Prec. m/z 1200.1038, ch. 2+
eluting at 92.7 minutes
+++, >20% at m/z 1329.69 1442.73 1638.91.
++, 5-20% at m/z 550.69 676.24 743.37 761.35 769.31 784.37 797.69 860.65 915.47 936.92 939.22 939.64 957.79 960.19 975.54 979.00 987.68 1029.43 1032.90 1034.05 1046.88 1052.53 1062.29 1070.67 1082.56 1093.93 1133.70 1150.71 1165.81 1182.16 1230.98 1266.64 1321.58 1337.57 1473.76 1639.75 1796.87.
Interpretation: VLEC(+57.02)TGTPVLPVASDPTADITSR - 99%
PTMs: carbamidomethylation on C4; Mass error: -5.0 ppm; Backbone bonds with an ion: 11 of 22; Source protein: 5'-nucleotidase (AB1Y20_008254, A0AB34IWM6); Location: 343-365; Observed mass: 2398.193 Da; Stretches of unproven order: C4-T5, G6-T7, P8-V9, P11-V12, P16-R23
Assignments:
743.37,b7-H2O
761.35,b7
860.65,y8
939.64,b9-H2O
975.54,y9
1029.43,y20 2+
1052.53,b10-H2O
1062.29,y10
1070.67,b10
1093.93,y21 2+
1133.70,y11
1150.71,y22 2+
1266.64,b12
1329.69,y13
1337.57,b13
1442.73,y14
1638.91,y16
1639.75,y16 isotope
1796.87,y18

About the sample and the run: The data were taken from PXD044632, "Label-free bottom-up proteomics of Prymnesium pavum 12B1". The origin of the sample is Prymnesium parvum. Recorded for this sample: strain: 12B1; material: lyophilized cell pellet; extract: tryptic peptides (urea/SDS lysate). The proteins underwent trypsin digestion. MS instrument: Orbitrap Fusion | fragmentation: CID. Expect fragment mass errors of up to 0.5 m/z.